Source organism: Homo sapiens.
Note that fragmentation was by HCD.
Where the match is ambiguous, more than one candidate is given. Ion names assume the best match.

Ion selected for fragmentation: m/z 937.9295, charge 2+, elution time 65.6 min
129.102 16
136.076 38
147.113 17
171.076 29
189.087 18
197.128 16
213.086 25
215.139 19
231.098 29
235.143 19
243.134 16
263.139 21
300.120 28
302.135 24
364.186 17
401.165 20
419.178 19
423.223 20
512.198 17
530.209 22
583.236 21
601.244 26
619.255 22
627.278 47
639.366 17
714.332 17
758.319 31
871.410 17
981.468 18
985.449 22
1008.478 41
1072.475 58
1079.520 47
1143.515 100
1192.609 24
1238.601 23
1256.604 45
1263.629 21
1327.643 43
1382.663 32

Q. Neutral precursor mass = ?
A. A neutral mass of 1873.844 Da follows from (m/z − 1.00728) × 2.

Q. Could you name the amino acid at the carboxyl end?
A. The residue is lysine (K).

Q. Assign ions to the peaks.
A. 147.113 y1, 423.223 y3, 627.278 y5, 758.319 y6, 871.410 y7, 985.449 y8, 1072.475 y9, 1143.515 y10, 1256.604 y11, 1327.643 y12, 189.087 b2, 419.178 b4, 619.255 b6, 129.102 y1-H2O, 1008.478 y9-CH4SO, 1079.520 y10-CH4SO, 1192.609 y11-CH4SO, 1238.601 y11-H2O, 171.076 b2-H2O, 300.120 b3-H2O, 401.165 b4-H2O, 530.209 b5-H2O, 601.244 b6-H2O, 714.332 b7-H2O, 213.086 internal TE-H2O, 231.098 internal TE, 302.135 internal TEA

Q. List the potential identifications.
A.
- STETEALASNLMGM(ox)FEK (secure)

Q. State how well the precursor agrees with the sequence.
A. m/z calculated: 937.9292. Resulting error: +0.4 ppm.

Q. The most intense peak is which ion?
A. Ion: y10. m/z: 1143.515. Corresponds to the last 10 residues (ASNLMGMFEK), charge 1+.

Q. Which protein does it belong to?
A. Rab GDP dissociation inhibitor alpha (GDI1, P31150), residues 121 to 137.

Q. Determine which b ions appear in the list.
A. b2, b4 and b6.